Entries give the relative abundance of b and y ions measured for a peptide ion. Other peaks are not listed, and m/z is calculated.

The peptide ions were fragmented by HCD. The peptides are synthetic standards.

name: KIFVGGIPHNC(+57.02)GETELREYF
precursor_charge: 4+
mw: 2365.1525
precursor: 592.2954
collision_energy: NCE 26
mz_array: [166.086, 242.186, 329.150, 479.237, 488.323, 504.254, 602.366, 612.321, 614.293, 636.996, 640.832, 680.011, 705.353, 727.377, 734.365, 755.877, 820.398, 856.420, 957.468]
intensity_array: [100, 8, 8, 8, 4, 3, 21, 5, 18, 6, 13, 31, 34, 33, 49, 13, 7, 10, 13]
label: ["y1", "b2", "y2", "y7^2", "b4", "b14^3", "b6", "b11^2", "y4", "b17^3", "b12^2", "b18^3", "b13^2", "y5", "b19^3", "b14^2", "b15^2", "y6", "y7"]

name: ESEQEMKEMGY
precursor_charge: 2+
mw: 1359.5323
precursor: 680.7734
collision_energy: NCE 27
mz_array: [182.081, 217.082, 239.103, 370.143, 474.183, 572.736, 590.236, 603.226, 627.281, 734.266, 758.321, 887.364, 991.404, 1015.422, 1122.444, 1144.465, 1179.466]
intensity_array: [64, 12, 100, 17, 6, 9, 4, 9, 45, 11, 55, 48, 33, 21, 45, 16, 15]
label: ["y1", "b2", "y2", "y3", "b4", "y9^2", "b10^2", "b5", "y5", "b6", "y6", "y7", "b8", "y8", "b9", "y9", "b10"]

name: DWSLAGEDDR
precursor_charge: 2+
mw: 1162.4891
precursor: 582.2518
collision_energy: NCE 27
mz_array: [175.119, 290.146, 302.114, 331.641, 388.183, 389.146, 405.173, 431.699, 502.230, 524.738, 534.215, 573.267, 591.237, 630.288, 662.274, 775.358, 862.390]
intensity_array: [9, 13, 56, 1, 1, 28, 6, 1, 4, 2, 7, 13, 82, 1, 98, 37, 100]
label: ["y1", "y2", "b2", "y6^2", "y7^2", "b3", "y3", "y8^2", "b4", "y9^2", "y4", "b5", "y5", "b6", "y6", "y7", "y8"]

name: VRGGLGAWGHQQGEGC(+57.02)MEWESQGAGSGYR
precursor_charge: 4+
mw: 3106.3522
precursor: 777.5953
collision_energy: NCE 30
mz_array: [175.119, 395.204, 482.236, 497.580, 539.257, 560.294, 610.294, 624.323, 667.316, 717.355, 745.866, 795.374, 797.442, 825.881, 882.406, 891.402, 955.923, 1011.449, 1048.963, 1197.528, 1247.639]
intensity_array: [16, 10, 9, 7, 37, 11, 23, 12, 82, 34, 42, 25, 10, 44, 51, 32, 100, 34, 28, 11, 9]
label: ["y1", "y3", "y4", "b15^3", "y5", "b11^2", "y6", "b12^2", "y7", "b14^2", "b15^2", "y8", "b8", "b16^2", "y9", "b17^2", "b18^2", "y10", "b19^2", "y11", "b12"]

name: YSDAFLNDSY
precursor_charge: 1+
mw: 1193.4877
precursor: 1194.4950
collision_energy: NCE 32
mz_array: [182.081, 251.103, 269.113, 366.130, 384.140, 437.167, 498.183, 584.235, 611.267, 697.319, 758.336, 811.362, 926.389]
intensity_array: [9, 22, 14, 100, 5, 55, 4, 28, 5, 6, 2, 2, 1]
label: ["y1", "b2", "y2", "b3", "y3", "b4", "y4", "b5", "y5", "b6", "y6", "b7", "b8"]

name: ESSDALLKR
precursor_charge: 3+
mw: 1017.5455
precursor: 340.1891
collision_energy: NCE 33
mz_array: [175.119, 208.653, 265.195, 300.713, 303.214, 358.227, 401.743, 416.298, 445.259, 529.382, 600.419, 715.446, 802.478]
intensity_array: [80, 4, 13, 27, 40, 25, 23, 100, 6, 60, 54, 28, 4]
label: ["y1", "y3^2", "y4^2", "y5^2", "y2", "y6^2", "y7^2", "y3", "y8^2", "y4", "y5", "y6", "y7"]

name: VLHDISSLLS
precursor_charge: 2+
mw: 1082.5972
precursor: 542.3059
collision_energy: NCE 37
mz_array: [106.050, 110.071, 213.160, 219.134, 350.219, 376.701, 465.246, 578.330, 665.362, 734.393, 752.394, 865.478]
intensity_array: [26, 22, 3, 40, 41, 3, 84, 89, 37, 100, 72, 31]
label: ["y1", "immonium H", "b2", "y2", "b3", "b7^2", "b4", "b5", "b6", "y7", "b7", "b8"]

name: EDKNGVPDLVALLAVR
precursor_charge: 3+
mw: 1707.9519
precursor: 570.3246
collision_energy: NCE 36
mz_array: [175.119, 274.187, 345.224, 373.172, 458.309, 484.738, 487.215, 544.236, 571.393, 642.430, 643.305, 741.498, 854.582, 855.384, 968.468, 969.609, 1066.662, 1138.574]
intensity_array: [19, 6, 23, 2, 42, 2, 2, 1, 42, 100, 16, 30, 8, 16, 14, 5, 5, 1]
label: ["y1", "y2", "y3", "b3", "y4", "b9^2", "b4", "b5", "y5", "y6", "b6", "y7", "y8", "b8", "b9", "y9", "y10", "b11"]

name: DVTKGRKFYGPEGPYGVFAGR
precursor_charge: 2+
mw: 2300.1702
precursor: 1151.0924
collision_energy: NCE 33
mz_array: [175.119, 215.103, 232.140, 303.178, 316.150, 450.246, 501.267, 549.314, 606.336, 657.368, 718.370, 785.463, 866.452, 876.939, 900.963, 923.473, 926.473, 929.473, 932.531, 993.521, 1000.007, 1035.526, 1044.045, 1064.036, 1093.579, 1095.595, 1206.590, 1369.654, 1378.711, 1516.722]
intensity_array: [11, 2, 4, 3, 2, 4, 1, 2, 3, 8, 2, 4, 4, 4, 4, 40, 8, 9, 3, 4, 5, 9, 4, 3, 100, 3, 12, 5, 11, 3]
label: ["y1", "b2", "y2", "y3", "b3", "y4", "b5", "y5", "y6", "b6", "b13^2", "b7", "y8", "b16^2", "y16^2", "y9", "b17^2", "y17^2", "b8", "y18^2", "b18^2", "b19^2", "y19^2", "b20^2", "y20^2", "b9", "y12", "y13", "b12", "y14"]

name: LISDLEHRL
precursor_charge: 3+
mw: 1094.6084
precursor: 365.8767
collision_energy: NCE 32
mz_array: [132.102, 213.135, 227.175, 277.656, 288.203, 334.198, 391.711, 425.262, 435.227, 554.305, 667.389, 782.416, 869.448]
intensity_array: [6, 6, 5, 7, 17, 18, 13, 100, 17, 89, 52, 29, 46]
label: ["y1", "y3^2", "b2", "y4^2", "y2", "y5^2", "y6^2", "y3", "y7^2", "y4", "y5", "y6", "y7"]

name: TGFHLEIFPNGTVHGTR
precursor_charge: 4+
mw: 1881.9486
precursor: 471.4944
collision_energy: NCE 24
mz_array: [159.076, 175.119, 235.627, 243.133, 276.167, 278.648, 285.161, 313.498, 333.188, 335.685, 343.169, 362.521, 364.196, 399.711, 400.216, 421.217, 443.204, 469.744, 470.247, 473.245, 480.925, 521.771, 526.611, 543.278, 556.288, 569.315, 575.634, 578.793, 594.641, 599.820, 607.304, 664.341, 670.363, 685.330, 720.883, 727.385, 798.414, 841.427, 938.480, 945.483, 1085.549, 1213.600]
intensity_array: [2, 1, 2, 1, 1, 1, 1, 29, 5, 1, 3, 7, 3, 3, 1, 10, 2, 100, 50, 2, 1, 1, 2, 10, 2, 3, 4, 1, 8, 1, 1, 1, 1, 12, 1, 5, 23, 3, 1, 3, 1, 1]
label: ["b2", "y1", "y4^2", "y7^3", "y2", "b5^2", "y5^2", "y9^3", "y3", "y6^2", "b6^2", "y10^3", "y7^2", "b7^2", "y11^3", "y8^2", "b4", "y9^2", "y4", "b8^2", "y13^3", "b9^2", "y14^3", "y10^2", "b5", "y5", "y15^3", "b10^2", "y16^3", "y11^2", "b11^2", "y12^2", "y6", "b6", "y13^2", "y7", "b7", "y8", "y9", "b8", "y10", "b11"]

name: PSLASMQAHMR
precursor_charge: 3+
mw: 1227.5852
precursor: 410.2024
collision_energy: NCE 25
mz_array: [175.119, 185.092, 306.159, 430.697, 443.218, 466.215, 514.255, 522.758, 566.273, 642.314, 860.387, 931.424]
intensity_array: [36, 39, 29, 23, 48, 100, 50, 65, 80, 35, 25, 27]
label: ["y1", "b2", "y2", "y7^2", "y3", "y8^2", "y4", "y9^2", "y10^2", "y5", "y7", "y8"]